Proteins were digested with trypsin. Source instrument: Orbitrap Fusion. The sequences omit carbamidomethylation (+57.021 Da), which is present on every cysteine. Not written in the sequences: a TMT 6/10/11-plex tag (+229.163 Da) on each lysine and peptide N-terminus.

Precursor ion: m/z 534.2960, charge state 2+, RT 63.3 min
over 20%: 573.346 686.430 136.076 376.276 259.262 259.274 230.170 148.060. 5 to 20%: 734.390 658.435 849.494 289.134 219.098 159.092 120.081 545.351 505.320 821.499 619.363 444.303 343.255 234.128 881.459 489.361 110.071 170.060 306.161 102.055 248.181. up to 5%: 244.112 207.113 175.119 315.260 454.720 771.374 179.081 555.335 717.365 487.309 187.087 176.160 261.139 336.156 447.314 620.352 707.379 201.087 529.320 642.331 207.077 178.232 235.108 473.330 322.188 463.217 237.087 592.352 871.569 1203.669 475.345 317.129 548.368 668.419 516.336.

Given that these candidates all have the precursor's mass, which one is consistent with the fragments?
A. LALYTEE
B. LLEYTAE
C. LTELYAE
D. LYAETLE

It is C, LTELYAE. The counts of b and y ions that match are 2 for A, 4 for B, 7 for C and 2 for D.

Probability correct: 99%
Labelled peaks: 102.06 [E immonium]; 136.08 [Y immonium]; 148.06 [y_1]; 201.09 [y_2-18]; 207.11 [int(YA-28)]; 219.10 [y_2]; 230.17 [cleaved tag]; 235.11 [int(YA)]; 315.26 [a_1]; 343.26 [b_1]; 444.30 [b_2]; 545.35 [a_3]; 555.34 [b_3-18]; 573.35 [b_3]; 658.44 [a_4]; 668.42 [b_4-18]; 686.43 [b_4]; 821.50 [a_5]; 849.49 [b_5]